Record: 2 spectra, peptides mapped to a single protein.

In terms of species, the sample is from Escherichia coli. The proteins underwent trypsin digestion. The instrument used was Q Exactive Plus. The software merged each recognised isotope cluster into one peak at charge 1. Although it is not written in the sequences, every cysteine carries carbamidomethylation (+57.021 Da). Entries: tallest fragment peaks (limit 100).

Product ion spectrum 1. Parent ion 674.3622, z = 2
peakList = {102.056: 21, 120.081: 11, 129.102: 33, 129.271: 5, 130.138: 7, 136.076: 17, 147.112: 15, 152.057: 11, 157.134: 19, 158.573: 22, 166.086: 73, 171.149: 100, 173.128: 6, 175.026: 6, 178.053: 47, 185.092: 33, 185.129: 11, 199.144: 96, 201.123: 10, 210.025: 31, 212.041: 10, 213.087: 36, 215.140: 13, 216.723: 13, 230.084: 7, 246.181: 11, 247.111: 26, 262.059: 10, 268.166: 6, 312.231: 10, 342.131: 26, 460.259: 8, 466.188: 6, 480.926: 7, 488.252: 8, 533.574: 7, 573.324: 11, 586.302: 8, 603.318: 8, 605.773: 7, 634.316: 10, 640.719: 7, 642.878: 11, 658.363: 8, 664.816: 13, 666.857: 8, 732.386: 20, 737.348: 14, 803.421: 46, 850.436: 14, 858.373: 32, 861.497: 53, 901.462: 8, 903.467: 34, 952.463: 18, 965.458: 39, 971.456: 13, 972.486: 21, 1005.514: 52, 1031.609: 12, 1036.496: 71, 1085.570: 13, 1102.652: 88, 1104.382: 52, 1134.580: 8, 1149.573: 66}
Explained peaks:
147.112  y1
737.348  y6
850.436  y7
965.458  y8
1036.496  y9
1149.573  y10
199.144  b2
312.231  b3
129.102  y1-H2O
901.462  y8-CH4SO
171.149  a2
102.056  Imm-E
What it could be:
1. VVLADINESM[+15.9949]LK, probability 99%

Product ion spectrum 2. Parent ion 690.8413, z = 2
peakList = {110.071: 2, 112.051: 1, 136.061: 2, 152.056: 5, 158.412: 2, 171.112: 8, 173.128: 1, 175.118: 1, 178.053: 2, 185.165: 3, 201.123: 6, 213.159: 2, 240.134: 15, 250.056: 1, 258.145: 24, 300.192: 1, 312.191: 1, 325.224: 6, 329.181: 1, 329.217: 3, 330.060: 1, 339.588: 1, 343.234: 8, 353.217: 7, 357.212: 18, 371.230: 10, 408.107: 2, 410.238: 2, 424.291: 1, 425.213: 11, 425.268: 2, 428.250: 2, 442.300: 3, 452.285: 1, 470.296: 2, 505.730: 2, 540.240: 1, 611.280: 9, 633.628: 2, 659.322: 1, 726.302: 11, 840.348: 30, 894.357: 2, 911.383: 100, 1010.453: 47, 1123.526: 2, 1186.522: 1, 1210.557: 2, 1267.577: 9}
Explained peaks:
175.118  y1
425.213  y3
540.240  y4
611.280  y5
726.302  y6
840.348  y7
911.383  y8
1010.453  y9
505.730  y9^2+
1123.526  y10
1210.557  y11
1267.577  y12
171.112  b2
258.145  b3
371.230  b4
470.296  b5
894.357  y8-NH3
240.134  b3-H2O
353.217  b4-H2O
452.285  b5-H2O
343.234  a4
442.300  a5
173.128  int(SL-CO)
185.165  int(LV-CO)
201.123  int(SL)
213.159  int(LV)
300.192  int(SLV)
357.212  int(GSLV)
What it could be:
1. IGSLVANDADSYR, probability 99%

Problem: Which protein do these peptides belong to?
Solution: Ubiquinone/menaquinone biosynthesis C-methyltransferase UbiE (ubiE, P0A888).

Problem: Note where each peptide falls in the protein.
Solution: VVLADINESMLK (91-102), IGSLVANDADSYR (194-206).

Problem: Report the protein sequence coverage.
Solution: 25/251 residues (10%).